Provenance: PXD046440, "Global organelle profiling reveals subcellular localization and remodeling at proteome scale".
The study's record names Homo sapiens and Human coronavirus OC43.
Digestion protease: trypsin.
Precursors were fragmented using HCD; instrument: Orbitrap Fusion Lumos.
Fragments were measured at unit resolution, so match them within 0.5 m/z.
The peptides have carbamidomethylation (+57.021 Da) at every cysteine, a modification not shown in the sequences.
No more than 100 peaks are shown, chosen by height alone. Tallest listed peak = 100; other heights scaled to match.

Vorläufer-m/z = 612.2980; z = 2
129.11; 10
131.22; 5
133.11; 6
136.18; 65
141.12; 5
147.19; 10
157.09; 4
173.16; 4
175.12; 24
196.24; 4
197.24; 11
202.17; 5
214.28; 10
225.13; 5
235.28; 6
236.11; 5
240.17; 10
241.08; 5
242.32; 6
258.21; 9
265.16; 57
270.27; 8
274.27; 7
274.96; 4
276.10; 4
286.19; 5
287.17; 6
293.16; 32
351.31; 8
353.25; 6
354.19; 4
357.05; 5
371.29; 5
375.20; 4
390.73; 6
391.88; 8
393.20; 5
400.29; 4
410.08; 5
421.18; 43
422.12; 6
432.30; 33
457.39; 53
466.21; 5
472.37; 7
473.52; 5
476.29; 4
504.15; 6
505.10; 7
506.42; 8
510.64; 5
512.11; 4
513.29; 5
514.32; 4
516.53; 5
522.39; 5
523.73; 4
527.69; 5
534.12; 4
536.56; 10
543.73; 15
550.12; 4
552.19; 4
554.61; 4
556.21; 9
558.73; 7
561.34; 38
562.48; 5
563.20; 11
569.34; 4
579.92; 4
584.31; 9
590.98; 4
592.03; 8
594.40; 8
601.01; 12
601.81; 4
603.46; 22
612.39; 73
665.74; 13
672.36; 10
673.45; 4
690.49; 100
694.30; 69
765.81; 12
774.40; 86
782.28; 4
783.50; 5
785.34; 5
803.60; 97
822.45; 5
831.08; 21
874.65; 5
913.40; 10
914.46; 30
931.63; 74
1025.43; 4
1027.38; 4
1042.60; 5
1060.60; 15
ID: YEQIEEGTVR, almost certain, 99%
PTMs: none
Chemical formula: C52H82N14O20
Monoisotopic mass: 1222.5830 Da
Error: -1.3 ppm
Share of listed intensity explained: 48%
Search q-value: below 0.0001
From protein: Obscurin-like protein 1 (OBSL1, O75147)
Protein positions: 386-395
Protein's organism: Homo sapiens
Observed mass: 1222.581 Da
Order taken from the database: none
Peak annotations:
ion	m/z
y(1)	175.12
a(2)	265.16
y(2)	274.27
b(2)	293.16
y(3)	375.20
a(3)	393.20
b(3)	421.18
b(3) M+1	422.12
y(4)	432.30
y(5)	561.34
y(5) M+1	562.48
prec-18^2	603.46
y(6)-18	672.36
y(6)	690.49
b(6)-18	774.40
y(7)	803.60
y(8)-17	914.46
y(8)	931.63
y(9)-18	1042.60
y(9)	1060.60